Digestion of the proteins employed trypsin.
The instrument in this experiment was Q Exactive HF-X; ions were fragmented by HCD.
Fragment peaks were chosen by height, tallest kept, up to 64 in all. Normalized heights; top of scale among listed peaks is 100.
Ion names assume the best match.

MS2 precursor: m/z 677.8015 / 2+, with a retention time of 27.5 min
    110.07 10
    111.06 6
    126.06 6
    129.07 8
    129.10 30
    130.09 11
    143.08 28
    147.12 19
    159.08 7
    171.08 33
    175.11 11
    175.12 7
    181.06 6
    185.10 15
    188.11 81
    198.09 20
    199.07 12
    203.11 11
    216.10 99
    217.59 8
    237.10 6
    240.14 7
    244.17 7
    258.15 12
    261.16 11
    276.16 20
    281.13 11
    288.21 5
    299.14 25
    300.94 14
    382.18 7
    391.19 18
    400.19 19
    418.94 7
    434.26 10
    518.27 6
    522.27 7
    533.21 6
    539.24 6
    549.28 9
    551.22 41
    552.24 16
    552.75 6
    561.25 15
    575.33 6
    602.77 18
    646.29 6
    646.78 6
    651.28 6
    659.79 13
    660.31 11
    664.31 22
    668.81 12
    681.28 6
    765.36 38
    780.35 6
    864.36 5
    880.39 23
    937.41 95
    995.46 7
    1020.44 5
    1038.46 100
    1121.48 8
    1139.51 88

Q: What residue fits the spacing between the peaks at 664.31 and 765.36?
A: The two peaks differ by 101.05; this matches threonine (T), residue mass 101.05.

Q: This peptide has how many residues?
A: It has 12 residues.

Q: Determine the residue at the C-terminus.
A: Lysine, i.e. K.

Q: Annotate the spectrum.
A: 147.12: y(1), 276.16: y(2), 391.19: y(3), 551.22: y(4), 664.31: y(5), 765.36: y(6), 880.39: y(7), 937.41: y(8), 1038.46: y(9), 1139.51: y(10), 216.10: b(2), 129.10: y(1)-H2O, 130.09: y(1)-NH3, 258.15: y(2)-H2O, 533.21: y(4)-H2O, 646.29: y(5)-H2O, 1020.44: y(9)-H2O, 1121.48: y(10)-H2O, 561.25: y(10)-H2O(2+), 198.09: b(2)-H2O, 199.07: b(2)-NH3, 299.14: b(3)-H2O, 400.19: b(4)-H2O, 188.11: a(2), 159.08: internal TG, 175.11: internal TT-CO, 185.10: internal TT-H2O, 203.11: internal TT

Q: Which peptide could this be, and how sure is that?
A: NTTTGDTLC(+57.02)DEK
Est. probability: 99%

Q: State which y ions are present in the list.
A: y1, y2, y3, y4, y5, y6, y7, y8, y9 and y10.

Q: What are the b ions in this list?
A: b2.

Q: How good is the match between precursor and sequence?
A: The calculated m/z equals 677.7932; accordingly, the error equals +12.3 ppm.

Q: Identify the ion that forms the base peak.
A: m/z 1038.46 = y(9); the last 9 residues (TGDTLCDEK), charge 1+.